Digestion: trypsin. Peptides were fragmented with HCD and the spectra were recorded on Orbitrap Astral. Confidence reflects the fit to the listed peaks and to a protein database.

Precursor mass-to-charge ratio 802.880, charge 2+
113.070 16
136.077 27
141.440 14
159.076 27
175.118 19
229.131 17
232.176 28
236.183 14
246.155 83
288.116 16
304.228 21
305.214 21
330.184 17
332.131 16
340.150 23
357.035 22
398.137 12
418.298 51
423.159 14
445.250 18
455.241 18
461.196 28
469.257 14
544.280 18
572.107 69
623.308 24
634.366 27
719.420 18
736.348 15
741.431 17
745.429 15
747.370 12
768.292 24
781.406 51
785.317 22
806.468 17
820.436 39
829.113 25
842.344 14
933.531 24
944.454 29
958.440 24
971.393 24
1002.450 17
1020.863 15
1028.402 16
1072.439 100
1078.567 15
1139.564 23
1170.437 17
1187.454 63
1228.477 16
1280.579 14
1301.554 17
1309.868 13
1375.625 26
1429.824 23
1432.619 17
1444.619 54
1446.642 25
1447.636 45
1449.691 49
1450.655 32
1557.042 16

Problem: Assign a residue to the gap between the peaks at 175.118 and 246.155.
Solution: gap=71.037; residue=alanine (A); residue mass=71.037

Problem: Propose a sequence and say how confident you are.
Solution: [TMTpro]-LDTGEYSC[Carbamidomethyl]EAR 99%

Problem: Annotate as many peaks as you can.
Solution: {"1072.44": "y9", "246.16": "y2", "1187.45": "y10", "418.30": "b1", "820.44": "b5", "634.37": "b3", "136.08": "Imm-Y", "971.39": "y8", "768.29": "y6-NH3", "785.32": "y6", "305.21": "tag ion", "175.12": "y1", "1170.44": "y10-NH3", "229.13": "y2-NH3", "288.12": "int. TGE"}

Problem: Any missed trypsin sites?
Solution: No missed cleavages.